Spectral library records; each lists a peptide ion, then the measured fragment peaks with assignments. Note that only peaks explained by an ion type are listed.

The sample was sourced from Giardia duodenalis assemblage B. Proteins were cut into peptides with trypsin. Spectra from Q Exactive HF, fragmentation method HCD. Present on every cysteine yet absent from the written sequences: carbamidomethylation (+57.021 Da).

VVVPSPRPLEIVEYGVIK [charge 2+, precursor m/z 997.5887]
147.113 53 y1
171.149 28 a2
199.144 100 b2
221.092 5 internal-YG
242.186 13 y2-H2O
260.197 87 y2
298.213 28 b3
320.160 9 internal-YGV
350.136 5 internal-EYG
359.266 14 y3
416.287 31 y4
449.203 8 internal-VEYG
579.350 44 b6
594.367 7 b11^2+
643.895 8 b12^2+
735.453 5 b7
748.435 5 y13-NH3^2+
789.948 6 b14^2+
807.462 5 y7
818.460 31 b15^2+
840.467 7 y15-NH3^2+
848.985 31 y15^2+
867.992 8 b16^2+
898.522 14 y16^2+
920.544 5 y8
988.582 5 precursor-H2O^2+
1074.631 13 b10
1187.716 17 b11
1259.726 4 y11
1286.784 28 b12
1415.823 61 b13
1550.892 9 a14
1578.887 16 b14
1635.905 30 b15
1696.969 24 y15
1706.979 27 a16
1734.979 53 b16
1848.068 15 b17
Est. probability: 99%

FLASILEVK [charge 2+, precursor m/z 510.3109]
72.082 25 imm(V)
84.045 4 imm(E-H2O)
84.082 8 imm(K-NH3)
86.097 90 imm(L/I)
102.055 3 imm(E)
120.081 100 imm(F)
129.102 22 y1-H2O
130.087 6 y1-NH3
147.112 11 y1
159.076 2 internal-AS
173.129 2 internal-SI-CO
183.113 3 internal-SI-H2O
201.122 3 internal-SI
233.165 78 a2
243.131 4 internal-LE
246.181 13 y2
254.150 6 internal-LAS-H2O
261.160 23 b2
272.161 6 internal-LAS
314.206 2 internal-SIL
332.195 2 b3
342.203 2 internal-LEV
357.212 5 y3-H2O
375.221 4 y3
385.245 3 internal-LASI
488.308 7 y4
601.390 2 y5
688.428 9 y6
759.460 37 y7
872.536 5 y8
Est. probability: 99%